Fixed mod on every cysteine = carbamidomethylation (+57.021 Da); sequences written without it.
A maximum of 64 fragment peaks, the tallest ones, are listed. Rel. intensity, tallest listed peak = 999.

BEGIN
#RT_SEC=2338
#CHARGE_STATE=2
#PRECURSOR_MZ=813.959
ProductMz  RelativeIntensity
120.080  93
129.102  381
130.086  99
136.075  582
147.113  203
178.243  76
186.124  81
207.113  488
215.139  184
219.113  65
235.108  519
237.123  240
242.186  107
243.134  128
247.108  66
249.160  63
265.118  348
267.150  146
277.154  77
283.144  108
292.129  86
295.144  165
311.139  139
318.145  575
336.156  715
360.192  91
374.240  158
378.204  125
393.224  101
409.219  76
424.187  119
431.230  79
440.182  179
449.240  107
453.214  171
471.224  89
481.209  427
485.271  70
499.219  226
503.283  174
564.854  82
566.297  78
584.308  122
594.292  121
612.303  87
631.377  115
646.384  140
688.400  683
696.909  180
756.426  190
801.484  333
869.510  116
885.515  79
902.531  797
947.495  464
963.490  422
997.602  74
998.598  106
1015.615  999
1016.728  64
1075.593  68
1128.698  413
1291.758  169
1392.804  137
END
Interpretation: AYTYILTLGKENLK [99%]
Elemental formula: C76H123N17O22
Monoisotopic mass: 1625.9029 Da
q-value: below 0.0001
Taxon: Prevotella intermedia
Measured neutral mass: 1625.903 Da
Order taken from the database: A1-Y2, N12-L13
Annotation: y9 1015.615, y8 902.531, b3 336.156, y6 688.400, imm Y 136.075, b3-H2O 318.145, b2 235.108, a2 207.113, b4-H2O 481.209, y10 1128.698, y1-H2O 129.102, int. YT 265.118, y7 801.484, int. YT-CO 237.123, b4 499.219, y1 147.113, int. LT 215.139, y12++ 696.909, y4 503.283, y11 1291.758, y3 374.240, y11++ 646.384, y12 1392.804, int. TYI 378.204, a5 584.308, b5-H2O 594.292, y5 631.377, y2-H2O 242.186, y1-NH3 130.086, int. TYI-H2O 360.192, a4 471.224, b5 612.303, y10++ 564.854, int. GK 186.124, int. YI 277.154, y9-H2O 997.602, y4-H2O 485.271, int. YT-H2O 247.108, int. YI-CO 249.160

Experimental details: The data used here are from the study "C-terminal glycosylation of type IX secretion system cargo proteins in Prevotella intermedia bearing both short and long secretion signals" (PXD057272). In terms of species, the sample is from Prevotella intermedia ATCC 25611 = DSM 20706. The sample: strain: ATCC 25611; medium: brain-heart infusion and tryptic soy broth with hemin, vitamin K and cysteine; time: 24 h growth. The protein sample was treated with trypsin for digestion. Spectrometer: Orbitrap Fusion Lumos.